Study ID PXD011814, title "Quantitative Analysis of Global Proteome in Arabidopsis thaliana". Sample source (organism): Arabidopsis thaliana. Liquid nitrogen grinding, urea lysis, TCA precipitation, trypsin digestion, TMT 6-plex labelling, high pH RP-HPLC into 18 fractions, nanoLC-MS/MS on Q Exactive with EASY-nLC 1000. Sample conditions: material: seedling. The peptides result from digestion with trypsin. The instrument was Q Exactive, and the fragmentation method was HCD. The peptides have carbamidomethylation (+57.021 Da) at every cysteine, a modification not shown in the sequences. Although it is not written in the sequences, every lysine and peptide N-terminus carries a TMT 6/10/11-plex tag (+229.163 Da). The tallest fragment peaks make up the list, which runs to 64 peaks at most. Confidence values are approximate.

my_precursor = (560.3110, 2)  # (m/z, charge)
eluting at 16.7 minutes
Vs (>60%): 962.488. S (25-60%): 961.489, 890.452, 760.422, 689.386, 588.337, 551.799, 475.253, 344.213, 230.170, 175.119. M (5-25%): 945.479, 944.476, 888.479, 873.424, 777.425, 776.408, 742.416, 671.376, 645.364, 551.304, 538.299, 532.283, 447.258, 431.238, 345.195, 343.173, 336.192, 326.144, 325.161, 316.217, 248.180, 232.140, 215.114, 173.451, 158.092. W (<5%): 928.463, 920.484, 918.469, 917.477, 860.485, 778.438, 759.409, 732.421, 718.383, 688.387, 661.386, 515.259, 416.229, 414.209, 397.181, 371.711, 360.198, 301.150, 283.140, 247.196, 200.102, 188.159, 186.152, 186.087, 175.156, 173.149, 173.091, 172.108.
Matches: {"NMLTAQGR": 0.50, "NMITAQGR": 0.50}
Neutral mass: 1118.607 Da
Interpreted peaks (top candidate): y1-NH3+ 158.09, int. AQ-CO 172.11, int. TA 173.09, y1+ 175.12, int. QG 186.09, int. AQ 200.10, y2-NH3+ 215.11, cleaved tag 230.17, y2+ 232.14, int. TAQ-H2O 283.14, int. TAQ 301.15, a1+ 316.22, y3-NH3+ 343.17, b1+ 344.21, y3+ 360.20, y4-NH3+ 414.21, y4+ 431.24, a2+ 447.26, b2+ 475.25, y5-NH3+ 515.26, y5+ 532.28, parent-H2O++ 551.30, parent-NH3++ 551.80, b3+ 588.34, y6+ 645.36, a4+ 661.39, b4-H2O+ 671.38, b4+ 689.39, b5-H2O+ 742.42, b5+ 760.42, y7+ 776.41, a6+ 860.49, b6+ 888.48